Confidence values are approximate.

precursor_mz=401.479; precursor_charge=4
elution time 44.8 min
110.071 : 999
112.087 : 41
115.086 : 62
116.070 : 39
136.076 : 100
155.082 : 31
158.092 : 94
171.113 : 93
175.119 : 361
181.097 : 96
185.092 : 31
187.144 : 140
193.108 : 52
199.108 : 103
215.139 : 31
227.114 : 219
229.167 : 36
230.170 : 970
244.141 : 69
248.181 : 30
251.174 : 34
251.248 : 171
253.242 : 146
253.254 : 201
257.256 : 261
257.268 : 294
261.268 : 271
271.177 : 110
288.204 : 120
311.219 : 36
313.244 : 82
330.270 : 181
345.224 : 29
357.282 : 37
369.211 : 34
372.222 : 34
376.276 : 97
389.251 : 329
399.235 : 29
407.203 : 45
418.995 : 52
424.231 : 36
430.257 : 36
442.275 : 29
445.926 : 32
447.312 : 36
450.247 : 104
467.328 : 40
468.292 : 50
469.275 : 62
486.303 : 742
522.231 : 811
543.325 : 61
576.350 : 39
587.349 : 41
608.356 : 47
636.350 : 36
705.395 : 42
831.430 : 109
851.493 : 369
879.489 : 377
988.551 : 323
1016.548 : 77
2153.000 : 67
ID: SRYDK[TMT6plex]HTPTIR - 0.99
Modifications: a TMT 6/10/11-plex tag on K5 | Formula: C67[13C]4H116N21[15N]O20 | Explained intensity: 70% | Bond coverage: 9 of 10 | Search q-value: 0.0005 | Observed mass: 1601.887 Da | Order not fixed by the main ion series: S1-R2
Identified fragments: imm H at 110.07, imm R-17 at 112.09, imm Y at 136.08, y1-17 at 158.09, internal TP-28 at 171.11, y1 at 175.12, internal TP-18 at 181.10, internal TI-28 at 187.14, internal TP at 199.11, internal TI at 215.14, b2-17 at 227.11, whole tag at 230.17, b2 at 244.14, y2-17 at 271.18, y2 at 288.20, y3-17 at 372.22, y3 at 389.25, b3 at 407.20, y4-18 at 468.29, y4-17 at 469.28, y4 at 486.30, b4 at 522.23, y5 at 587.35, a5 at 851.49, b5 at 879.49, a6 at 988.55, b6 at 1016.55

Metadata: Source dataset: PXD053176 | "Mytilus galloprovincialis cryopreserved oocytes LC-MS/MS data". This one is from Mytilus galloprovincialis. The sample: material: oocytes; multiplexed conditions: seawater control, DMSO 1.5 M, ethylene glycol 1.5 M, each cryoprotectant with flash freezing or monitored slow freezing; fraction: 3. The proteins underwent trypsin digestion. The mass spectrometer used for acquisition was LTQ Orbitrap Elite.